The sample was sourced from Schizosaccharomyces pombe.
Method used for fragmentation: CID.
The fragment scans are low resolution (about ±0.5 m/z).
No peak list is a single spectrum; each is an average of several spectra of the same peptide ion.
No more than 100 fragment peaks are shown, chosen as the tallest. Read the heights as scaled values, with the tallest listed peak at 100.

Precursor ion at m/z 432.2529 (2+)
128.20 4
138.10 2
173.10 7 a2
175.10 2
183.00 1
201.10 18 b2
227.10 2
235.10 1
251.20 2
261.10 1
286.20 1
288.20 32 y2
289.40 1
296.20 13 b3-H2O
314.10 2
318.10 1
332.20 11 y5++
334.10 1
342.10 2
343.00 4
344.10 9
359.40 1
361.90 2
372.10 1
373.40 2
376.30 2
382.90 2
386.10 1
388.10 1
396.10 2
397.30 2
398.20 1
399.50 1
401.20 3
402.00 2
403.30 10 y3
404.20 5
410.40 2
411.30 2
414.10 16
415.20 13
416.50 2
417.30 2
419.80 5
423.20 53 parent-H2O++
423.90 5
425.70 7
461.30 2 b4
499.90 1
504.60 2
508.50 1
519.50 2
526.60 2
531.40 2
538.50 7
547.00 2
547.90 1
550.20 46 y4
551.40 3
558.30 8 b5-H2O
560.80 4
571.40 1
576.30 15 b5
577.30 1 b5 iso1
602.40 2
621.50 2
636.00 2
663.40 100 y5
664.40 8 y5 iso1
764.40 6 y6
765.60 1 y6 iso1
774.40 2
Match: VTIFDIR, probability 99%
Modifications: none; Elemental formula: C40H66N10O11; Intensity explained: 68%; Source protein: SWI/SNF and RSC complexes subunit ssr3 (ssr3, Q9P7S3); Location: 298-304; Organism: Schizosaccharomyces pombe; Order not shown by the fragments: I6-R7